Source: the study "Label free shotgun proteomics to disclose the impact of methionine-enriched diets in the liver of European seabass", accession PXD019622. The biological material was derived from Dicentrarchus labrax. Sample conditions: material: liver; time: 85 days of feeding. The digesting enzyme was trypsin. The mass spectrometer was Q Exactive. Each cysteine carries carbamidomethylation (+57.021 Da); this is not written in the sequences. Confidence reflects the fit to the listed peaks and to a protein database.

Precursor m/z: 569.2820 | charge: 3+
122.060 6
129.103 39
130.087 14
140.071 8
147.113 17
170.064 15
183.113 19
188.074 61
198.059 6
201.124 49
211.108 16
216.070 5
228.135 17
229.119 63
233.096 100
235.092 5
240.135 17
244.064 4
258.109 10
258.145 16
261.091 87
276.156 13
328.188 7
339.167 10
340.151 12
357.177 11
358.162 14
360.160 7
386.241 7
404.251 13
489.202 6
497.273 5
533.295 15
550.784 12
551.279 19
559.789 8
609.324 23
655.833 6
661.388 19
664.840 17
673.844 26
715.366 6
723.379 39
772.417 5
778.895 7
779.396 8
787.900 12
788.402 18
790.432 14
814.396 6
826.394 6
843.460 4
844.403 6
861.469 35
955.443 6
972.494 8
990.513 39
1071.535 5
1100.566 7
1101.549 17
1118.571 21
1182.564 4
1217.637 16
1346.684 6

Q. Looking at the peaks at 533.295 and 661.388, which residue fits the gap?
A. The peaks are 128.093 apart, matching lysine (K) with residue mass 128.095.

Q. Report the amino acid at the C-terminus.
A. K = lysine.

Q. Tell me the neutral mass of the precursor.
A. 1704.824 Da, from (m/z − 1.00728) × 3.

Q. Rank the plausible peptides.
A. MEVEVQEAEKEKEK [99%]

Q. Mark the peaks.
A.
y1 147.113
y2 276.156
y3 404.251
y4 533.295
y5 661.388
y6 790.432
y7 861.469
y8 990.513
y9 1118.571
y9 2+ 559.789
y10 1217.637
y10 2+ 609.324
y11 1346.684
y11 2+ 673.844
y12 2+ 723.379
y13 2+ 787.900
b2 261.091
b3 360.160
b4 489.202
y1-H2O 129.103
y1-NH3 130.087
y2-H2O 258.145
y3-H2O 386.241
y6-H2O 772.417
y7-H2O 843.460
y8-H2O 972.494
y9-H2O 1100.566
y9-NH3 1101.549
y9-H2O 2+ 550.784
y9-NH3 2+ 551.279
y11-H2O 2+ 664.840
y13-H2O 2+ 778.895
a2 233.096
internal EV-CO 201.124
internal EV-H2O 211.108
internal VQ 228.135
internal EV 229.119
internal QE 258.109
internal VEV 328.188
internal EVQ-H2O 339.167
internal EVE-H2O 340.151
internal EVQ 357.177
internal EVE 358.162
y13-H2O 2+ 13C 779.396
y13 2+ 13C 788.402